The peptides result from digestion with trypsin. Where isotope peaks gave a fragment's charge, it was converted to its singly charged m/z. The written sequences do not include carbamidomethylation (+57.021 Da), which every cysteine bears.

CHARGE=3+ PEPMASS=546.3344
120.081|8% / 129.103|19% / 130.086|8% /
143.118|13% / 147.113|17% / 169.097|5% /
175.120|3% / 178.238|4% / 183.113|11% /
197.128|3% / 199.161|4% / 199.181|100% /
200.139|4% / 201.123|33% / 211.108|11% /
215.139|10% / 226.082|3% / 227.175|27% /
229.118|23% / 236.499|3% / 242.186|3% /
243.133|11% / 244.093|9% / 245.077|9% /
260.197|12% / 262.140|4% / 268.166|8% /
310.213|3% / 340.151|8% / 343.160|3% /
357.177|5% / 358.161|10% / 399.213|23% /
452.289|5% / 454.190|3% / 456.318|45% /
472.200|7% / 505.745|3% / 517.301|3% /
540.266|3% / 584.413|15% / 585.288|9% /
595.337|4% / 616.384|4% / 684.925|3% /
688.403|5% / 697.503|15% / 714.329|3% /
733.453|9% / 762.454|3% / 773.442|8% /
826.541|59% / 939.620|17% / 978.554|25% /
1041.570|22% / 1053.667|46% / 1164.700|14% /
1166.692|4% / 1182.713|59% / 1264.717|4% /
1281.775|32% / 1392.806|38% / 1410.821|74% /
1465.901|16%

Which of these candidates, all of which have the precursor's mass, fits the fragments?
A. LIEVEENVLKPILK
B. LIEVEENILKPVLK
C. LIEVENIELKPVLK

Option C, LIEVENIELKPVLK. The number of matched b and y ions is 9 for A, 11 for B and 13 for C.

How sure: confident, 99%
Peak assignments: a2 199.181, y12 1410.821, y10 1182.713, y7 826.541, y9 1053.667, y4 456.318, y12-H2O 1392.806, int(EV-CO) 201.123, y11 1281.775, b2 227.175, int(EV) 229.118, y1-H2O 129.103, y1 147.113, y8 939.620, y6 697.503, y5 584.413, y10-H2O 1164.700, y2 260.197, int(EV-H2O) 211.108, int(IE) 243.133, int(EVE) 358.161, int(IE-CO) 215.139, int(EN) 244.093, int(EVE-H2O) 340.151, y1-NH3 130.086, int(ENI) 357.177, y13²⁺ 762.454, y2-H2O 242.186, int(PVL) 310.213, int(PV) 197.128, int(VEN) 343.160, int(EN-H2O) 226.082